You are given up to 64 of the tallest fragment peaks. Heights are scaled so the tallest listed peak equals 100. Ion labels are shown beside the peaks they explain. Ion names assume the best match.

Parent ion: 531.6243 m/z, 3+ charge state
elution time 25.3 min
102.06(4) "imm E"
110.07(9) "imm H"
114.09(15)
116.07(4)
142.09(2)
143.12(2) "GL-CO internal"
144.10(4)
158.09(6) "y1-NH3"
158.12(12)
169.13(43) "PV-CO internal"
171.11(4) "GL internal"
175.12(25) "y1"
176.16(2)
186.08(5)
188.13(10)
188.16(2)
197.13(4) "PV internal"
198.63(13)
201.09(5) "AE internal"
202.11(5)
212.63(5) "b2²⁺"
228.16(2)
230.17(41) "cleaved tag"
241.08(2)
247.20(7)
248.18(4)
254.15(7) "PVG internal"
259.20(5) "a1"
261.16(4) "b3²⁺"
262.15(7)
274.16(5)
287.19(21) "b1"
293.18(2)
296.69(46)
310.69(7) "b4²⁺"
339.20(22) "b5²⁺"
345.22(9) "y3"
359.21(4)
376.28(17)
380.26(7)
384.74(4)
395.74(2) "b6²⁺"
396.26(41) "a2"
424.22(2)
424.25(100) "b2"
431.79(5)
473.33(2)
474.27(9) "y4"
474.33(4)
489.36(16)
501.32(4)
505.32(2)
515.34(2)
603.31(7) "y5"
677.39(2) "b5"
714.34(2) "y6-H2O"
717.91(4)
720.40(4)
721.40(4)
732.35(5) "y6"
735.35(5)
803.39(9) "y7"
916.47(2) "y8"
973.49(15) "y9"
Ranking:
- [TMT6plex]-GHPVGLAEEEAVR [0.99]
Modifications: a TMT 6/10/11-plex tag on the N-terminus
Error: -0.7 ppm
Share of listed intensity explained: 64%
Bonds covered: 11 of 12
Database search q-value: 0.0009
From protein: Tripartite motif-containing protein 14 (Trim14, Q8BVW3)
Position in protein: 53-65
Taxon: Mus musculus
Measured neutral mass: 1591.851 Da
Order taken from the database: A11-V12

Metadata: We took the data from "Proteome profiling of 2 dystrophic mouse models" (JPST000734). Origin (species): Mus musculus. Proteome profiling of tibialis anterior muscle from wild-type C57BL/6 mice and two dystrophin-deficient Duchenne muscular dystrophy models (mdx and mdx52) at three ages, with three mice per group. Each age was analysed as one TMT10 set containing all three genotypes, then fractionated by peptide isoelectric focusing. Recorded for this sample: strain: C57BL/6 background; material: tibialis anterior muscle; health: mixed: healthy and Duchenne muscular dystrophy models; multiplexed genotypes: wild type, mdx, mdx52 (3 mice each); fraction: IEF fraction 72. The digestion used trypsin. The instrument was Q Exactive, and the fragmentation method was HCD.